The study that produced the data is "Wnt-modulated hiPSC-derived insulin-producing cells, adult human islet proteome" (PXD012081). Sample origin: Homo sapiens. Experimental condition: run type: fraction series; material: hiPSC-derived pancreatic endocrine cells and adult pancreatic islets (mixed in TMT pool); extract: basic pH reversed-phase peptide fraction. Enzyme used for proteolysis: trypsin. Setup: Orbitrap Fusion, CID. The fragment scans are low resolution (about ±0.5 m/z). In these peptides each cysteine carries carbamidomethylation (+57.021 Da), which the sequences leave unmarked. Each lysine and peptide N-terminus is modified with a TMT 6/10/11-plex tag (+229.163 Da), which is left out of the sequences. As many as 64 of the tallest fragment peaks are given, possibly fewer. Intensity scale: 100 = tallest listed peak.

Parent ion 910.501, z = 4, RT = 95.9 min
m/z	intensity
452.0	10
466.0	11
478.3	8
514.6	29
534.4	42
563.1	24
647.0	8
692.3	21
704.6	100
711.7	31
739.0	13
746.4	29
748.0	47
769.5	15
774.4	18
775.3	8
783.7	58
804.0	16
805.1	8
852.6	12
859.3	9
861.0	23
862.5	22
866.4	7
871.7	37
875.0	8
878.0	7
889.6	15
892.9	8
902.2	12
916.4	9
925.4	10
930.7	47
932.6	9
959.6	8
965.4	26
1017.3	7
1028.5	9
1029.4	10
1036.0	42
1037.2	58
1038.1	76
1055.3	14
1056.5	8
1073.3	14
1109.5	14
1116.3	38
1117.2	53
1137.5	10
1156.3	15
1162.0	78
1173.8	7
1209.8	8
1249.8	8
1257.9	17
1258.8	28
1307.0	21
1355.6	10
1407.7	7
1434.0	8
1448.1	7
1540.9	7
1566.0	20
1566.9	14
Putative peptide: TARPFGAPPPADSAPQQNGQPLRPLVPDASK
Confidence in the match: firm
Chemical formula: C156[13C]8H262N44[15N]2O47
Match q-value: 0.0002
Species: Homo sapiens
Residues whose order the peaks leave open: T1-A7, P15-Q16, G19-Q20, P21-R23, P24-L25, P27-D28, A29-K31
Annotated peaks:
ion	m/z
y3	534.4
y5	746.4
y11²⁺	711.7
y13²⁺	804.0
y14²⁺	861.0
y15²⁺	925.4
y17³⁺	692.3
y18²⁺	1073.3
y21²⁺	1209.8
y23³⁺	871.7
y24²⁺	1355.6
b7	930.7
b7²⁺	466.0
b8²⁺	514.6
b9²⁺	563.1
b11²⁺	647.0
b12	1407.7
b12²⁺	704.6
b13²⁺	748.0
b14	1566.0
b14²⁺	783.7
b18²⁺	1017.3
b20²⁺	1109.5
b23³⁺	862.5
b25³⁺	932.6
b26³⁺	965.4
b28³⁺	1036.0
y23²⁺ or y10-H2O	1307.0
b14 13C	1566.9